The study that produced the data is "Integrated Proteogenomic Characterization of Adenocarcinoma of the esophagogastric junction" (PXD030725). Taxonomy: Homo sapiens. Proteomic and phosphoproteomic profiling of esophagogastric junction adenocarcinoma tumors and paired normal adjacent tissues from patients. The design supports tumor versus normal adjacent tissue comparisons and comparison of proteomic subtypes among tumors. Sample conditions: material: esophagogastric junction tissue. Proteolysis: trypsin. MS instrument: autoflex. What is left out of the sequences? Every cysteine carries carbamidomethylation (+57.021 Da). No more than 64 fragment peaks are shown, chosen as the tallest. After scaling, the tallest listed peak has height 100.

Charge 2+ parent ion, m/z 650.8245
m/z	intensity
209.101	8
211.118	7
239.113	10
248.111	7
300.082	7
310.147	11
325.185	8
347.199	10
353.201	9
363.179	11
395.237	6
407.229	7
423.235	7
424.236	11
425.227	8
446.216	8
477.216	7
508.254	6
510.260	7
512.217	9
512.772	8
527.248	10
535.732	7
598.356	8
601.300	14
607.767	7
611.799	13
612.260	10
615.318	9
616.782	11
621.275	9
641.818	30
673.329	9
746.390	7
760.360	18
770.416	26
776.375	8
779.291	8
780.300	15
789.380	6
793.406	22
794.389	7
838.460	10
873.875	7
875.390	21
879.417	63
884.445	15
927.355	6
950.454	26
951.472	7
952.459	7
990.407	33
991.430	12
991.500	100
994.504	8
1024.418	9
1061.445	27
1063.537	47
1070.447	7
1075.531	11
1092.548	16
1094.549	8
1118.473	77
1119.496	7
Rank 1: AHTPTPGIYMGR
Confidence in the match: 75%
Lower-ranked matches: none found
Marked peaks: 363.179: y3 | 793.406: y7 | 991.500: y9 | 1092.548: y10 | 615.318: y11²⁺ | 209.101: b2 | 310.147: b3 | 508.254: b5 | 776.375: y7-NH3 | 1075.531: y10-NH3 | 641.818: parent-H2O²⁺